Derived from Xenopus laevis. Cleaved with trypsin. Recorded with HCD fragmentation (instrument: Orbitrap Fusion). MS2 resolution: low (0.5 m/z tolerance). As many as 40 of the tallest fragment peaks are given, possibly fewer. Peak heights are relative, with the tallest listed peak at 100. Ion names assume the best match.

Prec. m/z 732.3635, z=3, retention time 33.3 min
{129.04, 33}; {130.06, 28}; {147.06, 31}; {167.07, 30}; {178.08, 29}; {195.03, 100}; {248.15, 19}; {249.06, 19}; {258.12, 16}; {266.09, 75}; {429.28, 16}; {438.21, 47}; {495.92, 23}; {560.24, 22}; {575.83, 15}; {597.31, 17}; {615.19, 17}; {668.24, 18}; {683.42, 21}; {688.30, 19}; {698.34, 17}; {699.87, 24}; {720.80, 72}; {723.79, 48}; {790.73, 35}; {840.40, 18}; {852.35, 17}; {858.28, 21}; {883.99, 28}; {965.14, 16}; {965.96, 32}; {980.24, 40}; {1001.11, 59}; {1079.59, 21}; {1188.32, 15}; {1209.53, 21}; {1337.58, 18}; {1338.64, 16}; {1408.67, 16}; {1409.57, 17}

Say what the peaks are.
147.06  y1 +K
852.35  y7
1079.59  y9 +VQ
1337.58  y11 +EE
1408.67  y12 +A
790.73  y14 2+ +TA
883.99  y16 2+ +SV
965.96  y17 2+ +Y
1001.11  y18 2+ +A
195.03  b2 +GH
266.09  b3 +A
429.28  b4 +Y
615.19  b6 +SV
858.28  b9 +TAA
129.04  y1-H2O
258.12  y2-H2O
248.15  b3-H2O
698.34  b7-H2O
167.07  a2
688.30  a7
840.40  y15 2+ or b9-H2O
1338.64  y11 isotope
1409.57  y12 isotope

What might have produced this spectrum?
- GHAYSVTAAEEVQYRGSLEK (0.99)

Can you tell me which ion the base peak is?
m/z 195.03 corresponds to b2, i.e. the first 2 residues (GH), charge 1+.

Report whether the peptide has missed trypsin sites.
Yes, 1: after R15.

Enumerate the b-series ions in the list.
b2, b3, b4, b6 and b9.

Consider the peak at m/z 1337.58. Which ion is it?
Peak m/z 1337.58 -> y11: the last 11 residues (EEVQYRGSLEK), charge 1+.